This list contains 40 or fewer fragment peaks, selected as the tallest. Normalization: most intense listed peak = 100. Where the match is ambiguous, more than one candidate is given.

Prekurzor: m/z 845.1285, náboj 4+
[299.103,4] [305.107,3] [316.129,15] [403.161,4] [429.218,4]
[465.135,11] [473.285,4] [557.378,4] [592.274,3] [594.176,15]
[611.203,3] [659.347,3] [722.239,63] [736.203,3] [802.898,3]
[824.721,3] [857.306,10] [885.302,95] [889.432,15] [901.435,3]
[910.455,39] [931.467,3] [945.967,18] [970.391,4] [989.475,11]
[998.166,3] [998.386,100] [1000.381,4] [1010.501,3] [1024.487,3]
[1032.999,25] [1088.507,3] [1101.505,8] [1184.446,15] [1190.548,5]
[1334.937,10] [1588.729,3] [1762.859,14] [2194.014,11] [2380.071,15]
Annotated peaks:
- y4, 473.285
- y6 +GE, 659.347
- y8 +TE, 889.432
- y10 +PD, 1101.505
- y14^2, 802.898
- y16 +GT, 1762.859
- y17^2 +G, 910.455
- y18^2 +A, 945.967
- y19^2 +S, 989.475
- y20^2 +S, 1032.999
- y21 +E, 2194.014
- y22 +W, 2380.071
- y22^2, 1190.548
- b4, 465.135
- b5 +E, 594.176
- b6 +Q, 722.239
- b7 +Y, 885.302
- b8 +I, 998.386
- b9 +W, 1184.446
- y17-H2O^2, 901.435
- y20-NH3^2, 1024.487
- y21-H2O^2, 1088.507
- a7, 857.306
- a8, 970.391
- internal WE, 316.129
- internal WES, 403.161
- internal YIWE, 592.274
Candidate peptides:
* HN(-nh3)DDEQYIWESSAGGTFSIRPDTEGEQLGR (confidence 70%)
* other (confidence 30%)

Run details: Sample origin: Verticillium dahliae JR2. The sample: strain: JR2; material: mycelium; medium: potato dextrose medium; time: 72 h growth; extract: GFP-Trap affinity pull-down. Proteins were cut into peptides with trypsin. The spectra were recorded on Q Exactive HF. Fragments with a clear isotope pattern were recalculated as singly charged ions.